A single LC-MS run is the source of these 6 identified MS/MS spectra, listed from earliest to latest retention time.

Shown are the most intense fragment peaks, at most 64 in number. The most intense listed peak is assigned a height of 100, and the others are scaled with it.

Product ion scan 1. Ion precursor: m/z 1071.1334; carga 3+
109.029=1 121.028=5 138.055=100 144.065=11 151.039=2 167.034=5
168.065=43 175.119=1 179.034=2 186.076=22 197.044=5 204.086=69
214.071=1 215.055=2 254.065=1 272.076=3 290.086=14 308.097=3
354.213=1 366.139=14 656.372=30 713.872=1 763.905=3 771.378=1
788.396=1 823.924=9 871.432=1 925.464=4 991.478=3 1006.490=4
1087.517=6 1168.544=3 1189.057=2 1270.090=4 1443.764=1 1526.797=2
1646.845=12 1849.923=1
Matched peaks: [(138.055, "oxonium HexNAc fragment"), (204.086, "oxonium HexNAc"), (168.065, "oxonium HexNAc-2H2O"), (656.372, "y6"), (186.076, "oxonium HexNAc-H2O"), (366.139, "oxonium HexHexNAc"), (290.086, "oxonium NeuGc-H2O"), (1646.845, "Y1"), (144.065, "oxonium HexNAc fragment"), (823.924, "Y1++"), (1087.517, "Y4++"), (925.464, "Y2++"), (1006.490, "Y3++"), (1168.544, "Y5++"), (308.097, "oxonium NeuGc"), (1443.764, "Y0"), (175.119, "y1"), (771.378, "b5-NH3"), (788.396, "b5"), (1849.923, "Y2"), (354.213, "y3-NH3")]
Assignment: (+229.16)-EN(+1767.62)ISDPTSPVR
Match confidence: 90%
Also possible: none found
Modifications: a TMT 6/10/11-plex tag on the N-terminus and an N-glycan of composition HexNAc4Hex4NeuGc1 on N2 | Mass error: +0.8 ppm | Neutral mass: 3210.378 Da

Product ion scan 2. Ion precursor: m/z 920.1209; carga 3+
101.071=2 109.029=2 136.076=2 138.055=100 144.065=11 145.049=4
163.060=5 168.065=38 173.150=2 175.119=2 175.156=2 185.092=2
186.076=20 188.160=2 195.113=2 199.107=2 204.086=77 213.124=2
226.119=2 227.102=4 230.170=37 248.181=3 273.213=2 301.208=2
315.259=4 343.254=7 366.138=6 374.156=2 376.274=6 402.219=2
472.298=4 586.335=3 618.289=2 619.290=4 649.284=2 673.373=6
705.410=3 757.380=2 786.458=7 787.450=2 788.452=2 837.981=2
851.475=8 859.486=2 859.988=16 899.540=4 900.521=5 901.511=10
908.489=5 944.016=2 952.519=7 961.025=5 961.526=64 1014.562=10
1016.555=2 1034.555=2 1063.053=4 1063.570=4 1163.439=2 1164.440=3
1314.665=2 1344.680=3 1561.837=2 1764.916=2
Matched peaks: [(138.055, "oxonium HexNAc fragment"), (204.086, "oxonium HexNAc"), (961.526, "Y1++"), (168.065, "oxonium HexNAc-2H2O"), (230.170, "cleaved tag"), (186.076, "oxonium HexNAc-H2O"), (859.988, "Y0++"), (144.065, "oxonium HexNAc fragment"), (1014.562, "b7"), (786.458, "b5"), (343.254, "b1"), (376.274, "y1"), (366.138, "oxonium HexHexNAc"), (673.373, "b4"), (472.298, "b2"), (899.540, "b6"), (315.259, "a1"), (586.335, "b3"), (705.410, "y4"), (1034.555, "Y1+Fuc++"), (101.071, "Q immonium")]
Assignment: (+229.16)-LENSLLDSQN(+1038.38)K(+229.16) isolated at M+1
Match confidence: 90%
Also possible: none found
Modifications: a TMT 6/10/11-plex tag on the N-terminus, an N-glycan of composition HexNAc2Hex3Fuc1 on N10 and a TMT 6/10/11-plex tag on K11 | Organism: Equus caballus | Neutral mass: 2757.341 Da (M+1 peak)

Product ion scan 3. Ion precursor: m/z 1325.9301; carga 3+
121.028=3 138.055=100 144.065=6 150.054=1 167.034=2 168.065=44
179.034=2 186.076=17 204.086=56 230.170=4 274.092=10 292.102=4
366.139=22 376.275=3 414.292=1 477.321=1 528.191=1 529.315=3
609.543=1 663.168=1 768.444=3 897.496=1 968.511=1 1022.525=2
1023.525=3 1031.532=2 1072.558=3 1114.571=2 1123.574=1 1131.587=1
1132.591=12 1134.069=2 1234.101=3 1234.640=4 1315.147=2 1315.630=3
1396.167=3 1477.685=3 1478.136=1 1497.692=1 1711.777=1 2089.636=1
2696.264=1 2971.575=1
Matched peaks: [(138.055, "oxonium HexNAc fragment"), (204.086, "oxonium HexNAc"), (168.065, "oxonium HexNAc-2H2O"), (366.139, "oxonium HexHexNAc"), (186.076, "oxonium HexNAc-H2O"), (1132.591, "Y1++"), (274.092, "oxonium NeuAc-H2O"), (144.065, "oxonium HexNAc fragment"), (230.170, "cleaved tag"), (292.102, "oxonium NeuAc"), (376.275, "y1"), (529.315, "b3"), (768.444, "y4"), (1396.167, "Y4++"), (1114.571, "y7-NH3"), (1315.147, "Y3++"), (528.191, "oxonium Hex2HexNAc"), (968.511, "y6"), (1131.587, "y7"), (897.496, "y5"), (477.321, "y2"), (414.292, "b2")]
Assignment: (+229.16)-ALDN(+1913.68)SSLYAEYQTK(+229.16) isolated at M+1
Match confidence: 90%
Also possible: none found
Modifications: a TMT 6/10/11-plex tag on the N-terminus, an N-glycan of composition HexNAc4Hex5NeuAc1 on N4 and a TMT 6/10/11-plex tag on K14 | Neutral mass: 3974.768 Da (M+1 peak)

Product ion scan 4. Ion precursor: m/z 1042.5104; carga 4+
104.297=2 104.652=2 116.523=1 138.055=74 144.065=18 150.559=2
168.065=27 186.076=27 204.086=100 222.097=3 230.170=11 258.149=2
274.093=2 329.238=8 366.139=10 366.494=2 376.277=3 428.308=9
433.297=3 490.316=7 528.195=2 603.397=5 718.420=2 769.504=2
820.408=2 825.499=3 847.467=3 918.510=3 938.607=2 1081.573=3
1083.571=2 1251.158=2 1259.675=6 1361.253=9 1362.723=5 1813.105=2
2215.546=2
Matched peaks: [(204.086, "oxonium HexNAc"), (138.055, "oxonium HexNAc fragment"), (168.065, "oxonium HexNAc-2H2O"), (186.076, "oxonium HexNAc-H2O"), (144.065, "oxonium HexNAc fragment"), (230.170, "cleaved tag"), (366.139, "oxonium HexHexNAc"), (1361.253, "Y1++"), (428.308, "b2"), (329.238, "b1"), (490.316, "y3"), (1259.675, "Y0++"), (603.397, "y4"), (825.499, "b7"), (433.297, "y2"), (918.510, "y7"), (847.467, "y6"), (1081.573, "y8"), (376.277, "y1"), (718.420, "y5"), (528.195, "oxonium Hex2HexNAc"), (1083.571, "Y4+++")]
Assignment: (+229.16)-VVPGSGVLNGTQVYAEDLGGK(+229.16), glycosylated (about 1648 Da of glycan, composition uncertain), taking the precursor as the M+1 isotope peak
Match confidence: 90%
Also possible: none found
Neutral mass: 4166.012 Da

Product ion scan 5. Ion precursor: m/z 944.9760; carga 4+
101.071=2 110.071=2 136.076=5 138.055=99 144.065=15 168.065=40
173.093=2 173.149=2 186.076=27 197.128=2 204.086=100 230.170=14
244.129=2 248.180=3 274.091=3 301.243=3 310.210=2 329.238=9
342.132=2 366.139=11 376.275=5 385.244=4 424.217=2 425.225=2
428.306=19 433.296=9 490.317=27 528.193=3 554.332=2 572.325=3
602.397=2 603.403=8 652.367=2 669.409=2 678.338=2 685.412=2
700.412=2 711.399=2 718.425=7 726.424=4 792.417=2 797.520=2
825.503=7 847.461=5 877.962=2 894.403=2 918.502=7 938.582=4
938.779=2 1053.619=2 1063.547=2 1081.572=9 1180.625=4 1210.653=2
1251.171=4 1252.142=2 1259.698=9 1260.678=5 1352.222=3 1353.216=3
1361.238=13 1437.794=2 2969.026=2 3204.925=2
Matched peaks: [(204.086, "oxonium HexNAc"), (138.055, "oxonium HexNAc fragment"), (168.065, "oxonium HexNAc-2H2O"), (490.317, "y3"), (186.076, "oxonium HexNAc-H2O"), (428.306, "b2"), (144.065, "oxonium HexNAc fragment"), (230.170, "cleaved tag"), (1361.238, "Y1++"), (366.139, "oxonium HexHexNAc"), (1259.698, "Y0++"), (433.296, "y2"), (1081.572, "y8"), (329.238, "b1"), (603.403, "y4"), (718.425, "y5"), (825.503, "b7"), (918.502, "y7"), (376.275, "y1"), (136.076, "Y immonium"), (847.461, "y6"), (938.582, "b8"), (726.424, "b6"), (1180.625, "y9"), (301.243, "a1"), (528.193, "oxonium Hex2HexNAc"), (1063.547, "y8-H2O"), (669.409, "b5"), (244.129, "internal SGV"), (700.412, "y5-H2O"), (101.071, "Q immonium"), (197.128, "internal VP")]
Assignment: (+229.16)-VVPGSGVLNGTQVYAEDLGGK(+229.16) plus an N-glycan near 1257 Da; its composition is open, taking the precursor as the M+1 isotope peak
Match confidence: 90%
Also possible: none found
Neutral mass: 3775.875 Da

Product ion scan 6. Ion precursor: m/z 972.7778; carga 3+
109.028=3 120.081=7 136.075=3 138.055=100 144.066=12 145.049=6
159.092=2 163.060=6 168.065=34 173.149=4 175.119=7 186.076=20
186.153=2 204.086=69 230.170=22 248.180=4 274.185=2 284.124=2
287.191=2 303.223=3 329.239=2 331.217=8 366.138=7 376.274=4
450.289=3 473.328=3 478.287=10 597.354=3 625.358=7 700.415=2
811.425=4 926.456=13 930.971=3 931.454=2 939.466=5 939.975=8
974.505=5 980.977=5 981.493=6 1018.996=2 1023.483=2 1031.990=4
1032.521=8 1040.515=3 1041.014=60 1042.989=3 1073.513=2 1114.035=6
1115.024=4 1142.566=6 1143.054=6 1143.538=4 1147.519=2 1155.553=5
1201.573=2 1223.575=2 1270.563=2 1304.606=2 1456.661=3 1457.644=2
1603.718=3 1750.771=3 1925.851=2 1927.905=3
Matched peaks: [(138.055, "oxonium HexNAc fragment"), (204.086, "oxonium HexNAc"), (1041.014, "Y1++"), (168.065, "oxonium HexNAc-2H2O"), (230.170, "cleaved tag"), (186.076, "oxonium HexNAc-H2O"), (926.456, "b5"), (144.066, "oxonium HexNAc fragment"), (478.287, "b2"), (331.217, "b1"), (939.975, "Y0++ 13C"), (625.358, "b3"), (366.138, "oxonium HexHexNAc"), (120.081, "F immonium"), (175.119, "y1"), (1114.035, "Y1+Fuc++"), (1142.566, "Y2++"), (939.466, "Y0++"), (811.425, "b4"), (597.354, "a3"), (450.289, "a2"), (303.223, "a1"), (1223.575, "Y3++"), (159.092, "W immonium"), (1201.573, "b7"), (1073.513, "b6"), (274.185, "y2"), (1304.606, "Y4++")]
Assignment: (+229.16)-TFFWDFQTN(+1038.38)STVR
Match confidence: 90%
Also possible: none found
Modifications: a TMT 6/10/11-plex tag on the N-terminus and an N-glycan of composition HexNAc2Hex3Fuc1 on N9 | Mass error: +1.8 ppm | Organism: Equus caballus | Neutral mass: 2915.312 Da

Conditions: The sample originates from Equus caballus. Sample details: material: saliva; mixed conditions: acute abdominal disease and healthy horses with pooled internal standard. The peptides come from proteins digested with trypsin. Instrument = Q Exactive Plus.